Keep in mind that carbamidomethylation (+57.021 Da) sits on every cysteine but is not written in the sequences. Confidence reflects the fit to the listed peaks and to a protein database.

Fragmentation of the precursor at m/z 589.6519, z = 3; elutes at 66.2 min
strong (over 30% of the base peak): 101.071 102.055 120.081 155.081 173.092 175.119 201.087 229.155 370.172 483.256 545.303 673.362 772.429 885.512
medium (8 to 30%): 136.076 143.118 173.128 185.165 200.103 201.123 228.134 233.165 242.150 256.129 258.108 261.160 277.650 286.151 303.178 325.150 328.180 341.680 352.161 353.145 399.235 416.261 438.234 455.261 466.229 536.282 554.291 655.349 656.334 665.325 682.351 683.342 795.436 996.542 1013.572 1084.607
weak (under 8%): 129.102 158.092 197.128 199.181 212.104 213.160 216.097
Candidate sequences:
- AEPGTNIAQLVQELQR: secure
PTMs: none
Chemical formula: C75H127N23O26
Error: +0.9 ppm
Intensity explained: 73%
Observed mass: 1765.934 Da
Residues the ladder does not order: A1-E2, P3-I7
Fragment ions:
175.12: y1
303.18: y2
416.26: y3
545.30: y4
673.36: y5
772.43: y6
885.51: y7
1013.57: y8
1084.61: y9
201.09: b2
158.09: y1-17
286.15: y2-17
399.24: y3-17
655.35: y5-18
656.33: y5-17
328.18: y5-18(2+)
996.54: y8-17
665.33: b7-18
173.09: a2
155.08: internal PG
185.17: internal LV-28
200.10: internal AQ
213.16: internal LV
216.10: internal TN
228.13: internal NI
242.15: internal QL
256.13: internal PGT
258.11: internal QE
370.17: internal PGTN
483.26: internal PGTNI
554.29: internal PGTNIA
101.07: Imm-Q
102.06: Imm-E

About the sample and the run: The sample derives from Synechococcus elongatus PCC 7942 = FACHB-805. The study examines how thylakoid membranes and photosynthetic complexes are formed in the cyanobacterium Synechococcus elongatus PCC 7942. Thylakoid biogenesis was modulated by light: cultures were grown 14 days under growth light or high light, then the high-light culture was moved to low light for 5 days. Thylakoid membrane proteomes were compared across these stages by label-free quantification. Experimental condition: strain: PCC 7942; material: isolated thylakoid membranes; genotype: wild type; medium: BG11; treatment: growth light (40 µmol photons m-2 s-1); time: 14 days. The protein sample was treated with trypsin for digestion. Instrument = Q Exactive.